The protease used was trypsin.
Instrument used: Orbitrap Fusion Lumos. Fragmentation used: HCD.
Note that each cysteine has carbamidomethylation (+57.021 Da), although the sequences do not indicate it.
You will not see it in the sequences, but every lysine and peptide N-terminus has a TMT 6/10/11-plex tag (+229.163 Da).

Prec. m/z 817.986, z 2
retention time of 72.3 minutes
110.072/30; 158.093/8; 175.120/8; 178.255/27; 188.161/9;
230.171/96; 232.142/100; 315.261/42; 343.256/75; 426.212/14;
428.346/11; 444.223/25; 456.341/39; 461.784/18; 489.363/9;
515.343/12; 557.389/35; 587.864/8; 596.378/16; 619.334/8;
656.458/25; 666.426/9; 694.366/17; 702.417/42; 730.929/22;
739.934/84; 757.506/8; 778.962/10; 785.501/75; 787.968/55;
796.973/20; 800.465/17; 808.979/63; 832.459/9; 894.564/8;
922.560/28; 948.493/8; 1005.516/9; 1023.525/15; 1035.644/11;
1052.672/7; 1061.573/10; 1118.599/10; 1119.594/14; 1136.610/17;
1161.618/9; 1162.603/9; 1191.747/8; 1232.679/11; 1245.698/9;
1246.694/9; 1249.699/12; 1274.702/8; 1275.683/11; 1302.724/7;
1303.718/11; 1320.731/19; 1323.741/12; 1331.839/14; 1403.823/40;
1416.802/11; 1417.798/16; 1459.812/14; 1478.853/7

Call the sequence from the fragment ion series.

The uncharged mass of the precursor at m/z 817.986 (2+) is 1633.957 Da.

Stepping through the y ions from the C-terminus, beginning from water plus a proton (19.018):
y1 175.120: +156.102 = R
y2 232.142: +57.022 = G
y4 444.223: +212.081 = a mass that would fit D + P
From: last y ion; to: whole peptide (MH+); difference: 1190.74 = a gap, not read here

b ladder as read from the N-terminus, with a proton (1.007) as the base:
b1 343.256: +342.249 = L/I with the terminal +229.16
b2 456.341: +113.085 = L/I
b3 557.389: +101.048 = T
b4 656.458: +99.069 = V
b5 785.501: +129.043 = E
b6 922.560: +137.059 = H
b7 1035.644: +113.084 = L/I
b8 1191.747: +156.103 = R
b10 1403.823: +212.076 = a mass that would fit D + P
From the last b ion to the whole peptide (MH+, less water): 213.13 = a mass that would fit G + R, or N + V

These steps get as far as LLTVEHLR[gap 212.076]GR, leaving the gaps open. L is written for L/I.

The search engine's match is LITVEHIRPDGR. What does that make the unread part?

PD weighs 212.080, for the gap of 212.076.
Total: 1633.947 Da calculated, 1633.957 Da from the precursor.

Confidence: 99%
Matched peaks:
110.072	immonium H
158.093	y_1-NH3
175.120	y_1
230.171	cleaved tag
232.142	y_2
315.261	a_1
343.256	b_1
426.212	y_4-H2O
428.346	a_2
444.223	y_4
456.341	b_2
461.784	b_6 2+
557.389	b_3
587.864	b_8-NH3 2+
596.378	b_8 2+
656.458	b_4
702.417	b_10 2+
730.929	b_11 2+
757.506	a_5
785.501	b_5
808.979	precursor-H2O 2+
832.459	y_7-H2O
894.564	a_6
922.560	b_6
1035.644	b_7
1161.618	y_10-H2O
1162.603	y_10-NH3
1191.747	b_8
1274.702	y_11-H2O
1275.683	y_11-NH3
1403.823	b_10